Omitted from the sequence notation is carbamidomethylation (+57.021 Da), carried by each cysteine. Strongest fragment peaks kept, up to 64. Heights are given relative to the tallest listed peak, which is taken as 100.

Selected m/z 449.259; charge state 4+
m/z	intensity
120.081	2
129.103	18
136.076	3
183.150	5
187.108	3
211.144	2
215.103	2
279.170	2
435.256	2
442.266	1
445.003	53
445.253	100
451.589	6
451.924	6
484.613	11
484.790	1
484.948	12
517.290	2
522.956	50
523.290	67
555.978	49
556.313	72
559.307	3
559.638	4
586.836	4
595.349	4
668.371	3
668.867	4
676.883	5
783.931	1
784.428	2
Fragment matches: 595.35 y10++, 676.88 y11++, 451.59 y11+++, 484.61 y12+++, 783.93 y13++, 522.96 y13+++, 555.98 y14+++, 442.27 b4+, 435.26 y7-NH3++, 484.79 y8-NH3++, 586.84 y10-NH3++, 668.37 y11-NH3++, 211.14 b2-NH3+, 445.00 precursor-NH3++++, 120.08 imm. F, 136.08 imm. Y, 445.25 precursor-NH3++++ iso1, 451.92 y11+++ iso1, 484.95 y12+++ iso1, 523.29 y13+++ iso1, 556.31 y14+++ iso1, 668.87 y11-NH3++ iso1, 784.43 y13++ iso1
Sequence: KVDVYGFVSRIRAQR
How sure: strong
Formula: C80H132N26O21; Calculated monoisotopic mass: 1793.0060 Da; Cleavages seen: 5 of 14; Order not fixed by the main ion series: G6-R15

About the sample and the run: The sample is from Homo sapiens. Digest: trypsin. Fragment ions were generated by HCD.